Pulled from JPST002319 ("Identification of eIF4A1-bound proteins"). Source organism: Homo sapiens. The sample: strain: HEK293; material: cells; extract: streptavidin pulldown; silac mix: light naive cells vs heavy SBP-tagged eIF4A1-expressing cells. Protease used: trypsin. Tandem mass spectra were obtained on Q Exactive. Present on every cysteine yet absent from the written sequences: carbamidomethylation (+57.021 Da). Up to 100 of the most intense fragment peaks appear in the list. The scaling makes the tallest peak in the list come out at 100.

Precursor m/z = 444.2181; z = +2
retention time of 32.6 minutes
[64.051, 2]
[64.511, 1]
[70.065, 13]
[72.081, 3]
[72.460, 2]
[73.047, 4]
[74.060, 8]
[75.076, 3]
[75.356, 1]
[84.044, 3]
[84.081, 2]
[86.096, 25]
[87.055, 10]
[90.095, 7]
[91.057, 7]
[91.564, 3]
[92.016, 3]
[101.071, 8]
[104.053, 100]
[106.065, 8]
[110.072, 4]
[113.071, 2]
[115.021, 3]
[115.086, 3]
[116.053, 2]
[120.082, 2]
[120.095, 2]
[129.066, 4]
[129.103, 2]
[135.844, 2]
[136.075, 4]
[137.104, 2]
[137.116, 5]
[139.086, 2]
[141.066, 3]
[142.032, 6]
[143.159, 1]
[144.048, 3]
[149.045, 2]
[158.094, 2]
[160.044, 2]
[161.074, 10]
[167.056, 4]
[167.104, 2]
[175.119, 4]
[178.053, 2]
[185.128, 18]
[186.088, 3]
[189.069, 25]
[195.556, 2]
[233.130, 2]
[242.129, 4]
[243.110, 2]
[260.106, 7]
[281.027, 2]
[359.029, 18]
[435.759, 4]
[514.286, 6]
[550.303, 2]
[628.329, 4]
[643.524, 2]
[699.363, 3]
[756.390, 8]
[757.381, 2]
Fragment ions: 185.128 (y1), 514.286 (y4), 628.329 (y5), 699.363 (y6), 756.390 (y7), 189.069 (b2), 260.106 (b3), 161.074 (a2), 101.071 (internal GA-CO), 129.066 (internal GA), 158.094 (internal AN-CO), 186.088 (internal AN), 243.110 (internal GAN), 84.044 (imm. E-H2O), 86.096 (imm. L/I), 87.055 (imm. N), 104.053 (imm. M)
Suggested sequence: MGANSLER(+10.01) [firm]
Modifications: a heavy SILAC label on R8; Precursor error: +1.2 ppm; Matched intensity: 59%; Cleavages seen: 5 of 7; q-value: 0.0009; Protein match: Heterogeneous nuclear ribonucleoprotein M (HNRNPM, P52272); Species: Homo sapiens